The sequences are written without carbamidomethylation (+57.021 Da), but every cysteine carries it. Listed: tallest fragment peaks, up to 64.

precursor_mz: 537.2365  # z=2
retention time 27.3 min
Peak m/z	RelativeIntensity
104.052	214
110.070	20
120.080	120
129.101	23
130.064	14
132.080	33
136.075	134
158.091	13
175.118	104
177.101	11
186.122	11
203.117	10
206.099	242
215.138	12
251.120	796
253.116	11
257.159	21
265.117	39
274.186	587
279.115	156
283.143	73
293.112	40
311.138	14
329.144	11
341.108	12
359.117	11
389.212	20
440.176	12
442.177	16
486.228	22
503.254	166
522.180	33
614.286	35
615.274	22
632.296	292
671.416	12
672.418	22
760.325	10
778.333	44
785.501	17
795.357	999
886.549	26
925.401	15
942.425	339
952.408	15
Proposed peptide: MFYENDVR (99%)
Mods: none; Formula: C47H68N12O15S; Calculated mass: 1072.4648 Da; Matched intensity: 90%; Bonds covered: 7 of 7; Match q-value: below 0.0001; Protein match: Phenylalanine--tRNA ligase alpha subunit (pheS, A5FLW1); Organism: Flavobacterium johnsoniae; Order not fixed by the main ion series: none
What each peak is: imm M 104.05, imm F 120.08, imm Y 136.08, y1-17 158.09, y1 175.12, a2 251.12, y2-17 257.16, int YE-28 265.12, y2 274.19, b2 279.12, int FY-28 283.14, int YE 293.11, int FY 311.14, int NDV 329.14, int END-18 341.11, int END 359.12, y3 389.21, int FYE 440.18, b3 442.18, y4-17 486.23, y4 503.25, int YEND 522.18, y5-18 614.29, y5-17 615.27, y5 632.30, y6-17 778.33, y6 795.36, y7-17 925.40, y7 942.43

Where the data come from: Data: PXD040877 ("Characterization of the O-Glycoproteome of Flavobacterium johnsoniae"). Species sampled: Flavobacterium johnsoniae UW101. The sample: strain: UW101; material: soluble fraction; extract: SDS-PAGE gel bands, trypsin digest. Peptides were produced with trypsin as the protease. The experiment used Orbitrap Fusion Lumos as its mass spectrometer.